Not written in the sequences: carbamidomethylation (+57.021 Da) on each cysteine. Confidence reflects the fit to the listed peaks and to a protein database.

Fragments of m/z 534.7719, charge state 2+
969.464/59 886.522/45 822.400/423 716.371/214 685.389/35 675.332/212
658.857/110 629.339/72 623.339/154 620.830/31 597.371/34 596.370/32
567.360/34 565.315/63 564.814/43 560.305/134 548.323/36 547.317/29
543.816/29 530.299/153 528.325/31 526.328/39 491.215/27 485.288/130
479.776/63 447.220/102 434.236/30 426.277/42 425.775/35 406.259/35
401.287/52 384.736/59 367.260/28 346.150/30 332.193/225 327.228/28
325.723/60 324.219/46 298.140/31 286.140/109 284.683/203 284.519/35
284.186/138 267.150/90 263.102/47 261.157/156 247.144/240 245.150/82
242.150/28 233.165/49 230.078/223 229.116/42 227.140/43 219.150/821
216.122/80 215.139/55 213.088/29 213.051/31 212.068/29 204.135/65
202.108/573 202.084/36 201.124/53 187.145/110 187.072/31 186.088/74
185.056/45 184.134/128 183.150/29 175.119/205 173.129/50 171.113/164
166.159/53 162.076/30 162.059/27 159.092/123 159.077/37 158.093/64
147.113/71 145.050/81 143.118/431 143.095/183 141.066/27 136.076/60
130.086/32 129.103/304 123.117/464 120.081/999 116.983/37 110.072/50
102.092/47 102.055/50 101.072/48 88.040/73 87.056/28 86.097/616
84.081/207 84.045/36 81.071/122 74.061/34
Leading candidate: VFFDIDAGGK (99%)
Mods: none
Formula: C50H73N11O15
Monoisotopic mass: 1067.5288 Da
Error: +0.5 ppm
Matched intensity: 42%
Backbone bonds with an ion: 9 of 9
Protein match: Peptidyl-prolyl cis-trans isomerase (Esi_0107_0076, D7FHE4)
Location: 21-30
Observed mass: 1067.529 Da
Order not shown by the fragments: none
Marked peaks:
120.081  imm(F)
219.150  a(2)
86.097  imm(L/I)
822.400  y(8)
129.103  y(1)-H2O
247.144  b(2)
332.193  y(4)
675.332  y(7)
84.081  imm(K-NH3)
261.157  y(3)
560.305  y(6)
447.220  y(5)
186.088  internal AGG
88.040  imm(D)
147.113  y(1)
204.135  y(2)
969.464  y(9)
130.086  y(1)-NH3
491.215  internal FDID

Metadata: Source species: Ectocarpus siliculosus. Experimental condition: strain: Ec32; material: histones from isolated nuclei; extract: acid-extracted histones, SDS-PAGE gel band, protease digest. Digestion protease: trypsin. The measurements used Q Exactive HF-X as the mass spectrometer and HCD for fragmentation.